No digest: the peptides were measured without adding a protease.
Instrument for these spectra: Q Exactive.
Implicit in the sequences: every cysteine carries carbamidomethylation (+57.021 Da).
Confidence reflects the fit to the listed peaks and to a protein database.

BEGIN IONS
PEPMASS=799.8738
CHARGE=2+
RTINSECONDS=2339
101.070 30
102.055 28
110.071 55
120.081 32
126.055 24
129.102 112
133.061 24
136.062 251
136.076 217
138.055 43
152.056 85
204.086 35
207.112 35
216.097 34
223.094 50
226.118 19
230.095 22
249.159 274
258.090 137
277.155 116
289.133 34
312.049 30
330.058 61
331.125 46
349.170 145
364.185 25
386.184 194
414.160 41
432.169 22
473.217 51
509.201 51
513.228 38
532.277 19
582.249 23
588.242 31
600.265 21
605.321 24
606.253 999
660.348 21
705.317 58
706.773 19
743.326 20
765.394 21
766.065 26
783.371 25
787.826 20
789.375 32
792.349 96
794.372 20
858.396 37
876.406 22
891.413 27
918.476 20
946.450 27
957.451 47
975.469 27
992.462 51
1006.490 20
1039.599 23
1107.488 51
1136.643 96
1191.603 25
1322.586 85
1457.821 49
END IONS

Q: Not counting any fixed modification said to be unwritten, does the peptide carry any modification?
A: None to report.

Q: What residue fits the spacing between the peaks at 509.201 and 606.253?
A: A gap of 97.052 fits proline (P), residue mass 97.053.

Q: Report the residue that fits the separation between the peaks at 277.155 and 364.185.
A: The match is serine (S): gap 87.030, residue mass 87.032.

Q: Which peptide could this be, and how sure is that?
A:
- YLSQDTVSVPCKSD: confident

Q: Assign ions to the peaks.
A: 101.070 is imm. Q, 136.076 is imm. Y, 216.097 is int. SQ, 230.095 is int. PC-CO, 249.159 is a2, 258.090 is int. PC, 277.155 is b2, 289.133 is int. CK, 331.125 is int. SQD, 349.170 is y3, 364.185 is b3, 386.184 is int. PCK, 432.169 is int. SQDT, 473.217 is int. PCKS, 509.201 is y4, 588.242 is y5-H2O, 606.253 is y5, 705.317 is y6, 789.375 is b7-H2O, 792.349 is y7, 876.406 is b8-H2O, 891.413 is y8, 975.469 is b9-H2O, 992.462 is y9, 1107.488 is y10, 1322.586 is y12

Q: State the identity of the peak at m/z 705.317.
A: The ion y6 gives the peak at m/z 705.317; it corresponds to the last 6 residues (VPCKSD), charge 1+.